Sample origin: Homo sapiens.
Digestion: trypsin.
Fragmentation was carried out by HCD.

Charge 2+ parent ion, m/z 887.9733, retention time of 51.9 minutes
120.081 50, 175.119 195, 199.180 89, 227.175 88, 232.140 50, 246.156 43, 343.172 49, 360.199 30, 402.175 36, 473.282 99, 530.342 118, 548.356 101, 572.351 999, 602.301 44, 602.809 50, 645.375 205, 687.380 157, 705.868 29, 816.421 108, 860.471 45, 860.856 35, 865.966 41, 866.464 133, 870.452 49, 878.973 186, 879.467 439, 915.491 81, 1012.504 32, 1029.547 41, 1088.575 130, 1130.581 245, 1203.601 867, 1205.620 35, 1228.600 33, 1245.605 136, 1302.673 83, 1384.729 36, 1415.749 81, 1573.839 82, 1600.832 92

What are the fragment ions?
175.119 → y1 +R
246.156 → y2 +A
360.199 → y3 +N
473.282 → y4 +L
572.351 → y5 +V
687.380 → y6 +D
816.421 → y7 +E
915.491 → y8 +V
1130.581 → y10 +TN
1245.605 → y11 +N(deam)
227.175 → b2 +LL
530.342 → b4 +FR
645.375 → b5 +N(deam)
860.471 → b7 +TN
1088.575 → b9 +VE
1203.601 → b10 +D
602.301 → b10++
1302.673 → b11 +V
1415.749 → b12 +L
1600.832 → b14 +NA
343.172 → y3-NH3
1012.504 → y9-NH3
199.180 → a2
878.973 → parent-H2O++
879.467 → parent-NH3++
120.081 → imm. F

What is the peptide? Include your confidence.
LLFRN(deam)TNVEDVLNAR
P(correct): 0.99

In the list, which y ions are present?
y1, y2, y3, y4, y5, y6, y7, y8, y10 and y11.